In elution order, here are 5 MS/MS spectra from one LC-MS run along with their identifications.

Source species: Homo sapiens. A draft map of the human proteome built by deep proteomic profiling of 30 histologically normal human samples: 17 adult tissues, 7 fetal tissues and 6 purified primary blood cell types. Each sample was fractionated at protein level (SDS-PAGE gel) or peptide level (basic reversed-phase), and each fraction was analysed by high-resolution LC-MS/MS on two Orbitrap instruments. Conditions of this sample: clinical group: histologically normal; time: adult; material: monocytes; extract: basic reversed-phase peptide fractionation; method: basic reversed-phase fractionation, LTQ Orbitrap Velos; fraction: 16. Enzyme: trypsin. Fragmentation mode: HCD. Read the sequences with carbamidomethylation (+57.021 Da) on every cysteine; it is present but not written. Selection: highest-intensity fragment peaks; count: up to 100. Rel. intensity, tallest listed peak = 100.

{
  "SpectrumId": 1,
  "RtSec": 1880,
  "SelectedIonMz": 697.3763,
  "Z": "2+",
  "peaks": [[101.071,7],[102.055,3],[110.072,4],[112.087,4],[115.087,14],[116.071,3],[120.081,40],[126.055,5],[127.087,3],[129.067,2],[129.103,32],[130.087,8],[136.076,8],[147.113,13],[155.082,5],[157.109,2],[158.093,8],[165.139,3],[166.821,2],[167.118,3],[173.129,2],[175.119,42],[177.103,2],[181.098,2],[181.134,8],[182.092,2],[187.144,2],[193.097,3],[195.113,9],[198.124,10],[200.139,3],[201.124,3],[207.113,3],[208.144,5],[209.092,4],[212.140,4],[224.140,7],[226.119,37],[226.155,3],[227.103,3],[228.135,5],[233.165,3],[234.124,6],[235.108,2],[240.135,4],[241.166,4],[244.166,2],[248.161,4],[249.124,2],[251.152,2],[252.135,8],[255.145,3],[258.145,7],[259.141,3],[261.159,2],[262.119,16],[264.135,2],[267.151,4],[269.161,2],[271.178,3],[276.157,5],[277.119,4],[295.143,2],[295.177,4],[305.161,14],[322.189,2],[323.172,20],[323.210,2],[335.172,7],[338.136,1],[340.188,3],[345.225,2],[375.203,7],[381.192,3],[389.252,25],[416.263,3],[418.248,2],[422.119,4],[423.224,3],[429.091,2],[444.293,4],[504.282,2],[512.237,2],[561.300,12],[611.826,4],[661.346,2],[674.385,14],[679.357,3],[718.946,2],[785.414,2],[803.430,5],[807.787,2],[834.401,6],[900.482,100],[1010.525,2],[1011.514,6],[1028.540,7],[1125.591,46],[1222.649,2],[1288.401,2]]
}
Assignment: (+43.01)-KPPQPELGDLTR, probability 0.98
Molecular formula: C60H100N18O20
Fragment annotation: [(900.482, "y8"), (1125.591, "y10"), (175.119, "y1"), (389.252, "y3"), (323.172, "internal PPQ"), (674.385, "y6"), (561.300, "y5"), (158.093, "y1-NH3"), (252.135, "b2-NH3"), (1028.540, "y9"), (101.071, "imm(Q)"), (1011.514, "y9-NH3"), (803.430, "y7"), (112.087, "imm(R-NH3)"), (241.166, "a2"), (611.826, "y11++"), (340.188, "internal PEL"), (102.055, "imm(E)"), (259.141, "y2-NH3"), (1010.525, "y9-H2O"), (512.237, "internal PELGD"), (504.282, "y4"), (1222.649, "y11"), (269.161, "b2"), (251.152, "b2-H2O"), (157.109, "y1-H2O"), (785.414, "y7-H2O")]

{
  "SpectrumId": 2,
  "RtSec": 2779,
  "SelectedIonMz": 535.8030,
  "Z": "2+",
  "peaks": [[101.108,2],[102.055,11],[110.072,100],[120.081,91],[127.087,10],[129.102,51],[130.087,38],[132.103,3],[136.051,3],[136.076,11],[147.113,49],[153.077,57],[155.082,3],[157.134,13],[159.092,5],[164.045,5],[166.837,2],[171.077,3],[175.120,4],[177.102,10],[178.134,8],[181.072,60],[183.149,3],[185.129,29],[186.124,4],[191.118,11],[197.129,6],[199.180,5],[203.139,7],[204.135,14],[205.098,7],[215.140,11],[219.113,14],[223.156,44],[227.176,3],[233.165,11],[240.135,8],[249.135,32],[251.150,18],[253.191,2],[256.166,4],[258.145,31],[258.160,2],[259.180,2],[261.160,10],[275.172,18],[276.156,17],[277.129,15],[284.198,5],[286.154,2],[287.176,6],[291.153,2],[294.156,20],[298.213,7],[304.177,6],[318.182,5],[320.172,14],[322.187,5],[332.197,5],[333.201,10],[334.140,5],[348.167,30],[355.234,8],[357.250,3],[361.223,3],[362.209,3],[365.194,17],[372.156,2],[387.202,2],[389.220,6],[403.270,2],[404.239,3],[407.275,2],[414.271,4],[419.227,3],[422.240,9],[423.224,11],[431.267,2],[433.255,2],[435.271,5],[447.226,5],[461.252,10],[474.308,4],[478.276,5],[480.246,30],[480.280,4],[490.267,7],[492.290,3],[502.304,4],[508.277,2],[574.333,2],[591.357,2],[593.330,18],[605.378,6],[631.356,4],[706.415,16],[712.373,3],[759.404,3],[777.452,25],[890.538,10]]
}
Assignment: (+43.01)-HIALLGFEK, probability 0.99
Molecular formula: C50H79N13O13
Fragment annotation: [(110.072, "imm(H)"), (120.081, "imm(F)"), (181.072, "b1"), (153.077, "a1"), (129.102, "y1-H2O"), (147.113, "y1"), (130.087, "y1-NH3"), (258.145, "y2-H2O"), (480.246, "y4"), (185.129, "internal IA"), (777.452, "y7"), (294.156, "b2"), (593.330, "y5"), (276.156, "y2"), (365.194, "b3"), (706.415, "y6"), (157.134, "internal IA-CO"), (423.224, "y3"), (102.055, "imm(E)"), (177.102, "internal GF-CO"), (890.538, "y8"), (355.234, "internal ALLG"), (298.213, "internal IAL"), (205.098, "internal GF"), (287.176, "b5-H2O++"), (318.182, "internal LGF"), (284.198, "internal LLG"), (199.180, "internal LL-CO"), (334.140, "internal GFE"), (447.226, "internal LGFE"), (478.276, "b4"), (227.176, "internal LL"), (591.357, "b5"), (101.108, "imm(K)"), (431.267, "internal LLGF")]

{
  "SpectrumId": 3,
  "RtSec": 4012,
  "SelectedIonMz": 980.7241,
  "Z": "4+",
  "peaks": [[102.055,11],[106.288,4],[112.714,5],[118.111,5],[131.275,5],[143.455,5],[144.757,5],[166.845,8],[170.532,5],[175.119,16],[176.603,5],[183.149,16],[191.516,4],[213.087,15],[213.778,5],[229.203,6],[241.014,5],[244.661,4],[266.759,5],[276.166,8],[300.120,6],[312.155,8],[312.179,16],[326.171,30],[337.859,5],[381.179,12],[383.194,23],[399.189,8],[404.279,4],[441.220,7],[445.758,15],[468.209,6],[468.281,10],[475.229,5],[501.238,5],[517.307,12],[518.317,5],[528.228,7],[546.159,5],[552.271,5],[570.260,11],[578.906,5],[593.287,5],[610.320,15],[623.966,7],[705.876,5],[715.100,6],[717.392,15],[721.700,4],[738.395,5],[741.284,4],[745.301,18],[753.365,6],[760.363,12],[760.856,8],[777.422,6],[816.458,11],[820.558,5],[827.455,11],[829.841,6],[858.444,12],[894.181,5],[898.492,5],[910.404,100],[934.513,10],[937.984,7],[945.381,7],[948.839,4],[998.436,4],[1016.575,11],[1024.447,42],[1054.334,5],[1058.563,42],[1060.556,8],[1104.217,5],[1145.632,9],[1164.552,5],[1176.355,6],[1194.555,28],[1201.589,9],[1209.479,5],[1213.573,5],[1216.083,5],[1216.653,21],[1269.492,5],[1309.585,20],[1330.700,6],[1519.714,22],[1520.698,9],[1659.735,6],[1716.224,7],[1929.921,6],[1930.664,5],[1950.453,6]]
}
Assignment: (+43.01)-EGRPVYISLPHFLYASPDVSEPIDGLNPNEEEHR, probability 0.90
Molecular formula: C174H259N47O57
Fragment annotation: [(910.404, "y7"), (1058.563, "b9"), (1024.447, "y8"), (326.171, "internal PID"), (1194.555, "y10"), (383.194, "internal PIDG"), (1519.714, "y13"), (1309.585, "y11"), (312.179, "y2"), (175.119, "y1"), (610.320, "internal PIDGLN"), (760.363, "y13++"), (858.444, "b7"), (102.055, "imm(E)"), (570.260, "y4"), (312.155, "internal PDV"), (399.189, "internal SPDV"), (528.228, "internal PDVSE"), (441.220, "y3"), (300.120, "internal SPD")]

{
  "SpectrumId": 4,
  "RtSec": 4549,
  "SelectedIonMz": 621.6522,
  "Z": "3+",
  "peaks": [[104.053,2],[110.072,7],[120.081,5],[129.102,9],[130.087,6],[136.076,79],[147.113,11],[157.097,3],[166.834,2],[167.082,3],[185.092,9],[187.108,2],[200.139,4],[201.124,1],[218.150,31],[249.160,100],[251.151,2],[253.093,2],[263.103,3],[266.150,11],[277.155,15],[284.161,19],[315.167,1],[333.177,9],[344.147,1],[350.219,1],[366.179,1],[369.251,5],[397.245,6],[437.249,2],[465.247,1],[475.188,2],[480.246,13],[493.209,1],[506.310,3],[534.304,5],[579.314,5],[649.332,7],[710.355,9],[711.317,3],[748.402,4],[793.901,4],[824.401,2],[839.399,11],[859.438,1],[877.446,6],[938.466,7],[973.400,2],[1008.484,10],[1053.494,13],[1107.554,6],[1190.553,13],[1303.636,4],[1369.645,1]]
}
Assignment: YIPSVLHDVEMVFDAK, probability 0.99
Molecular formula: C86H131N19O25S
Fragment annotation: [(249.160, "a2"), (136.076, "imm(Y)"), (218.150, "y2"), (284.161, "internal PSV"), (277.155, "b2"), (1190.553, "y10"), (480.246, "y4"), (1053.494, "y9"), (147.113, "y1"), (839.399, "y7"), (266.150, "internal PSV-H2O"), (185.092, "internal PS"), (129.102, "y1-H2O"), (710.355, "y6"), (333.177, "y3"), (938.466, "y8"), (110.072, "imm(H)"), (649.332, "internal PSVLHD"), (397.245, "internal IPSV"), (130.087, "y1-NH3"), (579.314, "y5"), (120.081, "imm(F)"), (534.304, "internal PSVLH"), (1303.636, "y11"), (793.901, "y14++"), (200.139, "y2-H2O"), (157.097, "internal PS-CO"), (167.082, "internal PS-H2O"), (263.103, "internal FD"), (187.108, "internal SV"), (104.053, "imm(M)"), (251.151, "internal LH"), (475.188, "internal DVEM"), (437.249, "internal SVLH"), (253.093, "internal HD"), (465.247, "internal VLHD"), (344.147, "internal DVE"), (493.209, "internal MVFD"), (366.179, "internal LHD"), (315.167, "y3-H2O"), (350.219, "internal VLH"), (201.124, "y2-NH3")]

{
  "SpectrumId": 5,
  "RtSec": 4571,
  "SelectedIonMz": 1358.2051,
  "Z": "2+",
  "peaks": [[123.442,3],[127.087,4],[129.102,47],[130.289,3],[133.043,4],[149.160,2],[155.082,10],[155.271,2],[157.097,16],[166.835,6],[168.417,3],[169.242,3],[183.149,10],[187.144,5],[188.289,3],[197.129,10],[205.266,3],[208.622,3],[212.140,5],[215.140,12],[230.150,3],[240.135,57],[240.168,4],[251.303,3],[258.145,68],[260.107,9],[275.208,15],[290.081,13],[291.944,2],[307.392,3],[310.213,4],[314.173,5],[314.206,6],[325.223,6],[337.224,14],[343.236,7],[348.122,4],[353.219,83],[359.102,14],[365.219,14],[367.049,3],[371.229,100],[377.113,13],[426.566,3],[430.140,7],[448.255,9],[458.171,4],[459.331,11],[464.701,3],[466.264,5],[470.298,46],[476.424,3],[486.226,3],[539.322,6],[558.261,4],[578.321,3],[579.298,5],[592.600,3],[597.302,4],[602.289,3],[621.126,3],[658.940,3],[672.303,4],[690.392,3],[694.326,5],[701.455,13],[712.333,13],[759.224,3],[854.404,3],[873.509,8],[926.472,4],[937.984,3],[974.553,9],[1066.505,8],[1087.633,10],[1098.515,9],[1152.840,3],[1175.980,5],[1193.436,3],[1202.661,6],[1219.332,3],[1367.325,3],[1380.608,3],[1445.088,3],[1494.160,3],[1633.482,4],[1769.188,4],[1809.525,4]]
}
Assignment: (+43.01)-LTLVCESAPGPITMDLTGDLEALKK, probability 0.90
Molecular formula: C117H199N29O40S2
Fragment annotation: [(371.229, "b3"), (353.219, "b3-H2O"), (258.145, "b2"), (240.135, "b2-H2O"), (129.102, "a1"), (470.298, "b4"), (157.097, "b1"), (275.208, "y2"), (359.102, "internal CES-H2O"), (365.219, "internal PGPI"), (290.081, "internal CE"), (377.113, "internal CES"), (701.455, "y6"), (215.140, "internal TL"), (459.331, "y4"), (197.129, "internal TL-H2O"), (155.082, "internal PG"), (1087.633, "y10"), (260.107, "internal VC"), (974.553, "y9"), (873.509, "y8"), (343.236, "a3"), (1202.661, "y11"), (314.206, "internal TLV"), (466.264, "internal PGPIT"), (187.144, "internal TL-CO"), (314.173, "internal LEA"), (133.043, "imm(C(cam))"), (558.261, "internal PITMD"), (127.087, "internal PG-CO"), (348.122, "internal TMD"), (230.150, "a2")]